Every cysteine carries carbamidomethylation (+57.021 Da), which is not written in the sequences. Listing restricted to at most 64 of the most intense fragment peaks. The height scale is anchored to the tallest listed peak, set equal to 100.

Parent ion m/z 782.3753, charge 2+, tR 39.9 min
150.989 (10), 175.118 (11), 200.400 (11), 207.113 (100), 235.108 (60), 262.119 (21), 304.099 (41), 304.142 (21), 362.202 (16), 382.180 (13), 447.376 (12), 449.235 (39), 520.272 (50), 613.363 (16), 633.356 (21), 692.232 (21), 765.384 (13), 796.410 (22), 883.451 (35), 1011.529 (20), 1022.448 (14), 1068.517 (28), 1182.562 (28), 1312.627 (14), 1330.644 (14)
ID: AYFNGQSYIASSQK
P(correct): 0.99
Theoretical neutral mass: 1562.7365 Da; Error: -0.3 ppm; Explained intensity: 69%; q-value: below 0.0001; From protein: Laminin subunit alpha-4 (LAMA4, A0A3Q1N9E9); Measured neutral mass: 1562.736 Da; Order taken from the database: A1-Y2, G5-Q6, S12-K14
Annotation: 207.113 a2, 235.108 b2, 262.119 FN internal, 362.202 y3, 382.180 b3, 449.235 y4, 520.272 y5, 633.356 y6, 796.410 y7, 883.451 y8, 1068.517 y10, 1182.562 y11, 1312.627 y12-NH3

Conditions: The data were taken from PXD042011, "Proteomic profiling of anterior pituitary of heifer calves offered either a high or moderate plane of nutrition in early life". The analysed material came from Bos taurus. Recorded for this sample: material: anterior pituitary; time: 21 weeks of age. Protease used: trypsin. The mass spectrometer used was Q Exactive HF, with HCD as the fragmentation method.